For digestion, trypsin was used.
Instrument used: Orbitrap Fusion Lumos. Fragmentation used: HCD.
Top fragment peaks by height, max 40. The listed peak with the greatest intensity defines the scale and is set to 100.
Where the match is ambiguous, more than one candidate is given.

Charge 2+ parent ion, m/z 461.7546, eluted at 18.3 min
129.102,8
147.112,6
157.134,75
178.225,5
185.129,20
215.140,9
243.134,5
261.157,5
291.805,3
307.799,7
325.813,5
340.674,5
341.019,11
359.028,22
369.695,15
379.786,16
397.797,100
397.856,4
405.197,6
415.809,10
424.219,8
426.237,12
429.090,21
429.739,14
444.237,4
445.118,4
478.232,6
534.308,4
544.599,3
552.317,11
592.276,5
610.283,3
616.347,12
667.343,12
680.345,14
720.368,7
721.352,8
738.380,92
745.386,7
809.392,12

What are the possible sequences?
AIADKYNK (confidence 0.99)

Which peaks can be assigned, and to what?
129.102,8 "y1-H2O"
147.112,6 "y1"
157.134,75 "a2"
178.225,5 "n/a"
185.129,20 "b2"
215.140,9 "n/a"
243.134,5 "n/a"
261.157,5 "y2"
291.805,3 "n/a"
307.799,7 "n/a"
325.813,5 "n/a"
340.674,5 "n/a"
341.019,11 "n/a"
359.028,22 "n/a"
369.695,15 "y6++"
379.786,16 "n/a"
397.797,100 "n/a"
397.856,4 "n/a"
405.197,6 "n/a"
415.809,10 "n/a"
424.219,8 "y3"
426.237,12 "y7++"
429.090,21 "n/a"
429.739,14 "n/a"
444.237,4 "n/a"
445.118,4 "n/a"
478.232,6 "ADKY internal"
534.308,4 "y4-H2O"
544.599,3 "n/a"
552.317,11 "y4"
592.276,5 "n/a"
610.283,3 "n/a"
616.347,12 "n/a"
667.343,12 "y5"
680.345,14 "n/a"
720.368,7 "y6-H2O"
721.352,8 "y6-NH3"
738.380,92 "y6"
745.386,7 "n/a"
809.392,12 "n/a"

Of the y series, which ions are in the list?
y1, y2, y3, y4, y5, y6 and y7.